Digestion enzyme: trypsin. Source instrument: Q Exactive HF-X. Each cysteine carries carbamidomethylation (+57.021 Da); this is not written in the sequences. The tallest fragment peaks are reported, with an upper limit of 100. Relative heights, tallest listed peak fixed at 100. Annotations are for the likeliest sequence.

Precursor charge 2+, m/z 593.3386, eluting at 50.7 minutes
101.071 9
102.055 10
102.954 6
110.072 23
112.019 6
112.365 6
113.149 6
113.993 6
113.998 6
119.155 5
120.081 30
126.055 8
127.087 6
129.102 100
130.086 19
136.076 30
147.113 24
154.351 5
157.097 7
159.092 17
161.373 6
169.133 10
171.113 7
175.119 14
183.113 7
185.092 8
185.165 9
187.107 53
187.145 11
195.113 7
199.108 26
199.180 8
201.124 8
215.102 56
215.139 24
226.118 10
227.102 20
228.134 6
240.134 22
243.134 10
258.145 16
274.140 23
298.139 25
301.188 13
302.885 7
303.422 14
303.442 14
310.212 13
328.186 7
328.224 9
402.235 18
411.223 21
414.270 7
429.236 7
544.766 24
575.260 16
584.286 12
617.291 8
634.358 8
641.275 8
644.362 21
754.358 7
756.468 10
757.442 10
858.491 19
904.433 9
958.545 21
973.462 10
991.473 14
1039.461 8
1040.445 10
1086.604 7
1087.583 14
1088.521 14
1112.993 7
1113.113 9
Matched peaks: 215.102 = b2; 187.107 = a2; 274.140 = y3; 411.223 = b4-H2O; 644.362 = y6; 858.491 = y8; 402.235 = y4; 310.212 = int. LTI-H2O; 757.442 = y7; 102.055 = imm. E; 328.224 = int. LTI; 328.186 = b3; 429.236 = b4
Rank 1: DVLTIIEKPTG 99%
PTMs: none
Elemental formula: C53H92N12O18
Precursor mass error: -2.2 ppm
Intensity explained: 24%
Backbone bonds with an ion: 6 of 10
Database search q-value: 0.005
Measured neutral mass: 1184.663 Da